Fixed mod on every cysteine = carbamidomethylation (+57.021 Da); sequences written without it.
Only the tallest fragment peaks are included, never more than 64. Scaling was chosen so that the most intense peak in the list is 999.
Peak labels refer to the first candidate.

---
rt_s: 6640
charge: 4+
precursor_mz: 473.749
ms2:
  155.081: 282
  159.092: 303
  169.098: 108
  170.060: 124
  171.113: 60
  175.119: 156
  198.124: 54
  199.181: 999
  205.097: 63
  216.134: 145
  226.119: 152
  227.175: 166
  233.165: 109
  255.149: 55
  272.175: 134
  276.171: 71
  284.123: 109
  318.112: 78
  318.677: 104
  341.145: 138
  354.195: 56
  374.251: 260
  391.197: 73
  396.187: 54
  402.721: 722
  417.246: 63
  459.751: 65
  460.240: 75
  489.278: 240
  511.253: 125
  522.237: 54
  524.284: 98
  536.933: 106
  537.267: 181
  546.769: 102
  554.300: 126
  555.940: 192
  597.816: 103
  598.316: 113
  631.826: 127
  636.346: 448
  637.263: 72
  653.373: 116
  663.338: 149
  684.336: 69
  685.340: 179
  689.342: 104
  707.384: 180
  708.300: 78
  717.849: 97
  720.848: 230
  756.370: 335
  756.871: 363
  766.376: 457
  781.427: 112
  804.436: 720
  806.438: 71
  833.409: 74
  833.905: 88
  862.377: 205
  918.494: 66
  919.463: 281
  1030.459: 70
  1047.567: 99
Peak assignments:
y1 175.119
y3 374.251
y4 489.278
y5 636.346
y5(2+) 318.677
y6 707.384
y6(2+) 354.195
y7 804.436
y7(2+) 402.721
y8 919.463
y8(2+) 460.240
y9 1047.567
y9(2+) 524.284
y10(2+) 597.816
y11(2+) 663.338
y12(2+) 720.848
y13(2+) 756.370
y14(3+) 536.933
y15(2+) 833.409
y15(3+) 555.940
b2 227.175
a2 199.181
GP internal 155.081
PA internal 169.098
IG internal 171.113
GPA internal 226.119
FK internal 276.171
PAD internal 284.123
ADM internal 318.112
GPAD internal 341.145
FKD internal 391.197
DMFK internal 522.237
y14(3+) iso1 537.267
y10(2+) iso1 598.316
y13(2+) iso1 756.871
y15(2+) iso1 833.905
Top hit: LIGPADMFKDPAFDKAR - 99%
Mods: none; Calculated monoisotopic mass: 1890.9662 Da; Intensity explained: 70%; Backbone bonds with an ion: 14 of 16; Protein match: Fructose-1,6-bisphosphate aldolase/phosphatase (fbp, O67659); Taxon: Aquifex aeolicus

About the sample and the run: The biological source of the sample is Aquifex aeolicus. Recorded for this sample: strain: VF5; material: cells; medium: SME mineral medium with H2/CO2 and thiosulfate; time: late exponential phase; extract: soluble fraction. Protease for the digest: trypsin. MS/MS on Q Exactive, fragmentation by HCD.